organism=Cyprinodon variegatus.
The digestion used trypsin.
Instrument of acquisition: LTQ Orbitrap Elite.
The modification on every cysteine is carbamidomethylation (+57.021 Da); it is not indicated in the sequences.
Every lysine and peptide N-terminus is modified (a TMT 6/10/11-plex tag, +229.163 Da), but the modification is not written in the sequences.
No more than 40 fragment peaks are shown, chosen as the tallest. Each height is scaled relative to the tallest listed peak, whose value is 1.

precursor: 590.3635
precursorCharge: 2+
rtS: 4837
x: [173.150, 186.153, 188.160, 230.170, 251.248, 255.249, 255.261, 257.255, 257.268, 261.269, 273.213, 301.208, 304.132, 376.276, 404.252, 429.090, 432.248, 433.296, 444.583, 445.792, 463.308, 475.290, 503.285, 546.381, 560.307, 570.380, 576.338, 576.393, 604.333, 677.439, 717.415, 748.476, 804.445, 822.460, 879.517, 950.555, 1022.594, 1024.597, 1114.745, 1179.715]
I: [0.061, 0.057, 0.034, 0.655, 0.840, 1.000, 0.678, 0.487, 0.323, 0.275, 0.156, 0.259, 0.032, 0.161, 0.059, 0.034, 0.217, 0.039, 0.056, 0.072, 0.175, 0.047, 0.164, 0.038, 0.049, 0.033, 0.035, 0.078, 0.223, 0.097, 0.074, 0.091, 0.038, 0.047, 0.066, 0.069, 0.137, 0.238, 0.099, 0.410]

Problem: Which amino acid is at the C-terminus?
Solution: Lysine [K].

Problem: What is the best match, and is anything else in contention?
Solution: AMATISK (0.99)

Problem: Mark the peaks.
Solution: 230.170 = tag ion; 1179.715 = parent; 301.208 = b_1; 604.333 = b_4; 432.248 = b_2; 463.308 = y_2; 503.285 = b_3; 376.276 = y_1; 273.213 = a_1; 677.439 = y_4; 748.476 = y_5; 576.393 = y_3; 717.415 = b_5; 879.517 = y_6; 404.252 = a_2; 475.290 = a_3; 804.445 = b_6; 576.338 = a_4; 304.132 = int. MAT

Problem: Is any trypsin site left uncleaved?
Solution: The peptide contains none.

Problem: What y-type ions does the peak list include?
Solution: y1, y2, y3, y4, y5 and y6.

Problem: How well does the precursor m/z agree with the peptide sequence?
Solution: Error in ppm: +2.2 (calculated m/z 590.3622).